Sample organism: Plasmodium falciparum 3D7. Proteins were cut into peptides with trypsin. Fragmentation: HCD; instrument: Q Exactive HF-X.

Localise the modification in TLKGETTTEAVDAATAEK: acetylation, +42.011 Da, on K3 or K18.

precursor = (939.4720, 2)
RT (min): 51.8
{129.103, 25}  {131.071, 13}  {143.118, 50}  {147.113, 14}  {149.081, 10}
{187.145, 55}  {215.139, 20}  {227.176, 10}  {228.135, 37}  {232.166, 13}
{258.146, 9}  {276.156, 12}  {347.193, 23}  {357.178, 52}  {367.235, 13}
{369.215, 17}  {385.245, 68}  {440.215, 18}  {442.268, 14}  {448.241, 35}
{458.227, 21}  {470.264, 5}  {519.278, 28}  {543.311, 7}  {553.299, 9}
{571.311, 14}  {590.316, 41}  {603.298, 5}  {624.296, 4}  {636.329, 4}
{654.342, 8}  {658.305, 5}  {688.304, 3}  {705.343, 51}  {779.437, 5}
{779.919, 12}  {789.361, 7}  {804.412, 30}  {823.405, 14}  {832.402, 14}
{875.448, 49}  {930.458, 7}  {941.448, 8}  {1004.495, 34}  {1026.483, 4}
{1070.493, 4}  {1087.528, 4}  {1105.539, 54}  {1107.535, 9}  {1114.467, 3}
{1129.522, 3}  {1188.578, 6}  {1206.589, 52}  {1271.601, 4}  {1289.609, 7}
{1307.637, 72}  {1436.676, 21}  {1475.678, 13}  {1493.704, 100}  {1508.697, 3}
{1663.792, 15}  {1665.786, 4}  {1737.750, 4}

On the basis of b3+ at 385.245, y13+ at 1307.637 and y15+ at 1493.704, the site that fits is K3, not K18. The site is K3, that is, TLK[Acetyl]GETTTEAVDAATAEK.

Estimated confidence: good, 90%
Fragment assignments: 129.10: y1-H2O+; 143.12: imm(K(ac)); 147.11: y1+; 187.15: a2+; 215.14: b2+; 228.14: int. K[Acetyl]G; 258.15: y2-H2O+; 276.16: y2+; 347.19: y3+; 357.18: int. K[Acetyl]GE; 367.24: b3-H2O+; 385.25: b3+; 442.27: b4+; 448.24: y4+; 458.23: int. K[Acetyl]GET; 470.26: int. LK[Acetyl]GE; 519.28: y5+; 543.31: a5+; 553.30: b5-H2O+; 571.31: b5+; 590.32: y6+; 654.34: b6-H2O+; 705.34: y7+; 804.41: y8+; 823.41: y16-H2O++; 832.40: y16++; 875.45: y9+; 930.46: p-H2O++; 1004.50: y10+; 1087.53: y11-H2O+; 1105.54: y11+; 1188.58: y12-H2O+; 1206.59: y12+; 1271.60: b12-NH3+; 1307.64: y13+; 1436.68: y14+; 1475.68: y15-H2O+; 1493.70: y15+; 1663.79: y16+